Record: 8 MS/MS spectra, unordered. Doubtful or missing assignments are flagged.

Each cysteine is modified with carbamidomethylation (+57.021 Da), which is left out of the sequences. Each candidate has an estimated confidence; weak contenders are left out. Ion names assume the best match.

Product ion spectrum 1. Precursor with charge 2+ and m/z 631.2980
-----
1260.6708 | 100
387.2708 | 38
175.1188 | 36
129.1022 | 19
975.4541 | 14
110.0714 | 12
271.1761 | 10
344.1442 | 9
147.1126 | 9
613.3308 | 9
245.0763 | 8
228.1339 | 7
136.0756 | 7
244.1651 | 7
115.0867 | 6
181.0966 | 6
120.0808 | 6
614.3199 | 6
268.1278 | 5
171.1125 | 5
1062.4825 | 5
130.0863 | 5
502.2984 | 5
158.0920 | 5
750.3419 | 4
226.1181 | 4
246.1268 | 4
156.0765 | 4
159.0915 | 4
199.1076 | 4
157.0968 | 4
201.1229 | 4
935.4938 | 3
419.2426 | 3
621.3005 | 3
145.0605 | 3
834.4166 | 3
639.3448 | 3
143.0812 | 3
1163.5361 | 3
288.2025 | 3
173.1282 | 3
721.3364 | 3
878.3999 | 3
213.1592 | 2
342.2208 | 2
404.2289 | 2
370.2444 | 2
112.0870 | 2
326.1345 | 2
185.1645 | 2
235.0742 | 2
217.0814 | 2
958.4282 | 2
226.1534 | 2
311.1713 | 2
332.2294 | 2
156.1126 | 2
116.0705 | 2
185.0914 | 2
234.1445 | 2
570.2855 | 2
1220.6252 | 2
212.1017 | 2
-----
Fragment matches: -
What it could be: unassigned

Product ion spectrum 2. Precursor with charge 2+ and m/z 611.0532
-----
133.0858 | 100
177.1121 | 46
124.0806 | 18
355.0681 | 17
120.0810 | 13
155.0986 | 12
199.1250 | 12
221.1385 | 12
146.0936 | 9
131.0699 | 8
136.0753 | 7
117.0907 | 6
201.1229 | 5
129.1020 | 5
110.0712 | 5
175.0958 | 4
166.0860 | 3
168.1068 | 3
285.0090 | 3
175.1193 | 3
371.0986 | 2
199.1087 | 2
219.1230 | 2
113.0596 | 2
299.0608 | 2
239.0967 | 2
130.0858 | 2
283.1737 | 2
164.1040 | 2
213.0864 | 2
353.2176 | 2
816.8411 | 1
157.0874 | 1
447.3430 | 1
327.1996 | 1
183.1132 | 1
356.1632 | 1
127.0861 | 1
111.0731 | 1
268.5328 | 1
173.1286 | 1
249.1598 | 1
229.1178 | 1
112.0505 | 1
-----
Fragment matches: -
What it could be: no peptide assigned

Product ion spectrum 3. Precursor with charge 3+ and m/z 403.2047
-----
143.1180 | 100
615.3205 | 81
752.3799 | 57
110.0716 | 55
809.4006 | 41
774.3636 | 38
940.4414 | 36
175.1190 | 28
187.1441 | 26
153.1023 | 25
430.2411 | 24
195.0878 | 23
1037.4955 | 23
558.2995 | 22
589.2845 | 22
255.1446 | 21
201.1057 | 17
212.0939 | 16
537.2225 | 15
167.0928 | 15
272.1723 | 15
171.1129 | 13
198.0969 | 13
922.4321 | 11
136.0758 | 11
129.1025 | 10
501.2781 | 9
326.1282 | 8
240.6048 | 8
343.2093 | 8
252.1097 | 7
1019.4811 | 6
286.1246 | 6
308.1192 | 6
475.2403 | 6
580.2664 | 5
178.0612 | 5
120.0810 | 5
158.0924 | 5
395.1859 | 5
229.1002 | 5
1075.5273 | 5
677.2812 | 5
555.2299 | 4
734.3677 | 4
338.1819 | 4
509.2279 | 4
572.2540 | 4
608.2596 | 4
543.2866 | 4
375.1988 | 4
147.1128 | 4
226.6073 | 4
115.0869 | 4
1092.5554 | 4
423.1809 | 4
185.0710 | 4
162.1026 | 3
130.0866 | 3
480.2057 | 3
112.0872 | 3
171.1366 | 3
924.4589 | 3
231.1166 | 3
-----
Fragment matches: -
What it could be: unknown

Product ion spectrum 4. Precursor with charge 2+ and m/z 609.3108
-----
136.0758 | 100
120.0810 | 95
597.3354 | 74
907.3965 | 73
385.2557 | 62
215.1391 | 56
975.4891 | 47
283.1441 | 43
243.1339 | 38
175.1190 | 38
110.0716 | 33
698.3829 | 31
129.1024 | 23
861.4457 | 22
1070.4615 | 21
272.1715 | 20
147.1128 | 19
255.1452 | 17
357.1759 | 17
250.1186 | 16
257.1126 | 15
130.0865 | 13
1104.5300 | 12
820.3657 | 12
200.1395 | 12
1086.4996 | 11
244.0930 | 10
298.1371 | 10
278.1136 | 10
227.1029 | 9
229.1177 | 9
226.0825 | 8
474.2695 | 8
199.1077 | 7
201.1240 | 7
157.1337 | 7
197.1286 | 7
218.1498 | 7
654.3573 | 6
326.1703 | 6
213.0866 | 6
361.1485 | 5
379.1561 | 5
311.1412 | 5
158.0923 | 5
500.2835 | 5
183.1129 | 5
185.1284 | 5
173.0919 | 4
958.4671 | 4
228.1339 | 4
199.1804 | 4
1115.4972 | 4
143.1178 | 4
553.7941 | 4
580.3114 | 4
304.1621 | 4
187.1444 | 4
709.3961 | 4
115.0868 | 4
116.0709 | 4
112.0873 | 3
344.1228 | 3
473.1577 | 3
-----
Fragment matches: -
What it could be: unidentified

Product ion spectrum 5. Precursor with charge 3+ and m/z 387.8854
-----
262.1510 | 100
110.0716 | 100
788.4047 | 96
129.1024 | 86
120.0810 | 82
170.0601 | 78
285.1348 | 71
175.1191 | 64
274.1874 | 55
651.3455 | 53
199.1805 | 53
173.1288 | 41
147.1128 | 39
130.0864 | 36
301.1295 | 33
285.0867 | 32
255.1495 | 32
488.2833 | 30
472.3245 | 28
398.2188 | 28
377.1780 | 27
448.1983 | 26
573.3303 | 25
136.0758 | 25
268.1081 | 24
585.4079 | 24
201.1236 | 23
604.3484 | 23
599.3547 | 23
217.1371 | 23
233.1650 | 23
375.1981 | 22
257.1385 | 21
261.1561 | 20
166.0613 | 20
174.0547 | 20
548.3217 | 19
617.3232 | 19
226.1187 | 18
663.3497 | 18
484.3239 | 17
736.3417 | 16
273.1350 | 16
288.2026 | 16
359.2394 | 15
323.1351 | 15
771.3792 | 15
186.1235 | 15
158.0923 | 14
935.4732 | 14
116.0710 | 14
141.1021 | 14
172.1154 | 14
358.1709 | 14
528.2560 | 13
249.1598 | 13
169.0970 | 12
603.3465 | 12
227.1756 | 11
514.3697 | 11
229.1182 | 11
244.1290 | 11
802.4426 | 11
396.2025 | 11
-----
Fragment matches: y1 +K at 147.1128, y2 +N at 261.1561, y3 +N at 375.1981, y4 +L at 488.2833, y5 +Y at 651.3455, y6 +H at 788.4047, y7 +F at 935.4732, b2 +LL at 227.1756, y1-H2O at 129.1024, y1-NH3 at 130.0864, y2-NH3 at 244.1290, y3-NH3 at 358.1709, y6-NH3 at 771.3792, a2 at 199.1805, LFH internal at 398.2188, FHY internal at 448.1983, HYLN internal at 528.2560, H immonium at 110.0716, F immonium at 120.0810, Y immonium at 136.0758
What it could be:
1) LLFHYLNNK, 0.99
Monoisotopic mass: 1160.6342 Da

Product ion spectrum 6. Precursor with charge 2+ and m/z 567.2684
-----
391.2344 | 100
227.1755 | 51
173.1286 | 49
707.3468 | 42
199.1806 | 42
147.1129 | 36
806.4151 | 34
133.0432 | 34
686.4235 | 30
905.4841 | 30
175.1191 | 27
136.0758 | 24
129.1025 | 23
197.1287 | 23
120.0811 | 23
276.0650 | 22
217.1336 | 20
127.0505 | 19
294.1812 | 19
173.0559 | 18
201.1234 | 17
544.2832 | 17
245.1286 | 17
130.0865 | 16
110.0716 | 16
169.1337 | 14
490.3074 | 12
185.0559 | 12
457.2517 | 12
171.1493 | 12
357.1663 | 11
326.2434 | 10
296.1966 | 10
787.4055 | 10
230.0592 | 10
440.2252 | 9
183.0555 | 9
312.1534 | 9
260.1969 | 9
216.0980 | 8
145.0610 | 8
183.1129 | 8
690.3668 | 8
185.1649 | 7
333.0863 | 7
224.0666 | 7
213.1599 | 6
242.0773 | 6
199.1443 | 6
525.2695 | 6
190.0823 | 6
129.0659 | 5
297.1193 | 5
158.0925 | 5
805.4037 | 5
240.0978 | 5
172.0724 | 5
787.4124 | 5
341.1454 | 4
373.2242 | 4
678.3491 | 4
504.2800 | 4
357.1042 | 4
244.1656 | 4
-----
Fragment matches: y1 +K at 147.1129, y2 +F at 294.1812, y6 at 707.3468, b3 +[-17.0265]-QSI at 312.1534, y1-H2O at 129.1025, y1-NH3 at 130.0865, F immonium at 120.0811
What it could be:
1) [-17.0265]-QSIDPMNAFK, 0.55

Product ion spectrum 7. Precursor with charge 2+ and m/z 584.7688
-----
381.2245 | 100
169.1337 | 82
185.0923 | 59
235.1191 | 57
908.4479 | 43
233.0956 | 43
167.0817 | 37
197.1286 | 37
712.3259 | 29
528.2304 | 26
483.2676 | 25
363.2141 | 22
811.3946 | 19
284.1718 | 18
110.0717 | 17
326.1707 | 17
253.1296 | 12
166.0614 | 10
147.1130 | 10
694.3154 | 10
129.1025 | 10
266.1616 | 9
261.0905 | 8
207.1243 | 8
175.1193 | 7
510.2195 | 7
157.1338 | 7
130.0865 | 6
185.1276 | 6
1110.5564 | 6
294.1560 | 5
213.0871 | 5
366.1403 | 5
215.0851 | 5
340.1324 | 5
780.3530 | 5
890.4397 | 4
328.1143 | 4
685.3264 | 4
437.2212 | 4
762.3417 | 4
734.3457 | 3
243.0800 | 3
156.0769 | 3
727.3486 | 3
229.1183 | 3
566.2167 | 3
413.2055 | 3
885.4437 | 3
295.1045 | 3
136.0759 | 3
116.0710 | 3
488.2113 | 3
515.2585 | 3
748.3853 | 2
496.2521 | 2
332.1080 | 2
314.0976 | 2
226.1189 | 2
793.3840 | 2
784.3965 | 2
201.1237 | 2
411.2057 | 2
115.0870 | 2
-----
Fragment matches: y1 +K at 147.1130, y2 +H at 284.1718, y3 +P at 381.2245, y4 +D at 496.2521, y6 +ES at 712.3259, y7 +V at 811.3946, y8 +P at 908.4479, b2 +EM at 261.0905, y1-H2O at 129.1025, y1-NH3 at 130.0865, y2-H2O at 266.1616, y3-H2O at 363.2141, y6-H2O at 694.3154, y7-H2O at 793.3840, y8-H2O at 890.4397, b2-H2O at 243.0800, b3-H2O at 340.1324, a2 at 233.0956, ESD-H2O internal at 314.0976, PVE internal at 326.1707, ESD internal at 332.1080, PVES internal at 413.2055, PVESD internal at 528.2304, H immonium at 110.0717
What it could be:
1) EMPVESDPHK, 0.99
Monoisotopic mass: 1167.5230 Da | From protein: Large ribosomal subunit protein mL54 (LOC118279201, A0A2H1W8J4)

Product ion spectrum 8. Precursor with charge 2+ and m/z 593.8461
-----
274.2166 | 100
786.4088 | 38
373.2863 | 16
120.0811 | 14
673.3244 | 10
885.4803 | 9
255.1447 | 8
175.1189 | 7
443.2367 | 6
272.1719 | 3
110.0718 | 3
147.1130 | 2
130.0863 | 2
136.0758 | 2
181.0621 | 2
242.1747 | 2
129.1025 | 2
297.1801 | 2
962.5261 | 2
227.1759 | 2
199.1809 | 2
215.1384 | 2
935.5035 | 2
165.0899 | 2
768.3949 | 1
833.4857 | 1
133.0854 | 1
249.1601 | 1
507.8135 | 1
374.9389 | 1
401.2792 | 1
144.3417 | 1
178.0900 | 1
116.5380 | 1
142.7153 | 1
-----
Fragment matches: -
What it could be: unidentified

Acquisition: Species in the dataset: Spodoptera frugiperda and Trichoplusia ni. Digestion of the proteins employed trypsin. Processing: isotope clusters collapsed and converted to charge 1; other peaks left as measured.